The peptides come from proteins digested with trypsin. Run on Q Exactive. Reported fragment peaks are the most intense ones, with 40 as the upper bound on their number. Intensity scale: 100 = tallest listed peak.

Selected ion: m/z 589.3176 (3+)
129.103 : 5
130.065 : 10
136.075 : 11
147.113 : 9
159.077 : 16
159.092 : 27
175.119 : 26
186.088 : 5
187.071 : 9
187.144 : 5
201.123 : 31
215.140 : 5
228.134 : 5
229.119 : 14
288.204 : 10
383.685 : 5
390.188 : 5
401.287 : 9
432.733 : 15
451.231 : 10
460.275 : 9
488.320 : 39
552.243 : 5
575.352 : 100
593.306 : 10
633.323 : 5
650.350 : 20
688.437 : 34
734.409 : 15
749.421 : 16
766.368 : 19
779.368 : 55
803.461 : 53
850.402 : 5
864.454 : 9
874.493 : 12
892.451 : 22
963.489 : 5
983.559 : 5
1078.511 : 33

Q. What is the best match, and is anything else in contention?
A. LNLHDADLADLSSLLR
Confidence: confident

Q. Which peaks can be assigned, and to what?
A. 159.077 -> DA-CO internal, 175.119 -> y1, 187.071 -> DA internal, 201.123 -> LS internal, 228.134 -> b2, 229.119 -> DL internal, 288.204 -> y2, 390.188 -> b7++, 401.287 -> y3, 488.320 -> y4, 575.352 -> y5, 593.306 -> b5, 688.437 -> y6, 779.368 -> b7, 803.461 -> y7, 864.454 -> a8, 874.493 -> y8, 892.451 -> b8, 963.489 -> b9, 1078.511 -> b10

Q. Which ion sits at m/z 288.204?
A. You are looking at y2 at m/z 288.204, which corresponds to the last 2 residues (LR), charge 1+.

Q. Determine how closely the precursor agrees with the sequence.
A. The mass error is -3.4 ppm, as the calculated m/z is 589.3196.